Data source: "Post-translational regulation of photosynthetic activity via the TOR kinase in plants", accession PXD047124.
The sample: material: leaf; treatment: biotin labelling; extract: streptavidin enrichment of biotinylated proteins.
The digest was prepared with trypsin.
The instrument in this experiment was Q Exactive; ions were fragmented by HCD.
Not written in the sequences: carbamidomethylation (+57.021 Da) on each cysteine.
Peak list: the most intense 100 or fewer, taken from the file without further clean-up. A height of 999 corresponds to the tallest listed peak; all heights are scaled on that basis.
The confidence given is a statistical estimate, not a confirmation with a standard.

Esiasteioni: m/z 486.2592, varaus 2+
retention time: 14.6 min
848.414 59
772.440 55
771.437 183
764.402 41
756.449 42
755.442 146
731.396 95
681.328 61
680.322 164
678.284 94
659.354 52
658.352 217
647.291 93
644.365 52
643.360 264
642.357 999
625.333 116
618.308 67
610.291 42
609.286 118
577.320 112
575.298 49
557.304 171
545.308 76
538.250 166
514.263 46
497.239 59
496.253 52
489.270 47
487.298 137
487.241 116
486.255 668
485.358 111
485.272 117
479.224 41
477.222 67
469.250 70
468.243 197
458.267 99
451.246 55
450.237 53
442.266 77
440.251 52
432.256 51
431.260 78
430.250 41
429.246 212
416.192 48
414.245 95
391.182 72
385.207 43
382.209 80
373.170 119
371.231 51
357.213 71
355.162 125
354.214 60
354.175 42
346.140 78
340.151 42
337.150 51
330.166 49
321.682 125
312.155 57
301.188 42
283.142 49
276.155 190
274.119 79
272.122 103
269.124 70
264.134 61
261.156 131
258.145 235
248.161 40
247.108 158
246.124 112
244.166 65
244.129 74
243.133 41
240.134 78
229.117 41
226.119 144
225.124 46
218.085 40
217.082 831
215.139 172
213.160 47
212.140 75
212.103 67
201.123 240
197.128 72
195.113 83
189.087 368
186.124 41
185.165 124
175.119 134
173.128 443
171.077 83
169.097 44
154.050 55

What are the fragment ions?
189.09 [a2+], 217.08 [b2+], 218.09 [b2+ iso1], 244.13 [y2-NH3+], 261.16 [y2+], 269.12 [int PNG], 312.16 [b3-H2O+], 321.68 [y6++], 330.17 [b3+], 357.21 [y3-NH3+], 382.21 [int IPNG], 431.26 [y4+], 496.25 [int PNGLN], 545.31 [y5+], 625.33 [y6-NH3+], 642.36 [y6+], 643.36 [y6+ iso1], 644.37 [y6+ iso2], 755.44 [y7+], 756.45 [y7+ iso1]

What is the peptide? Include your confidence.
SEIPNGLNK
Reliability: 95%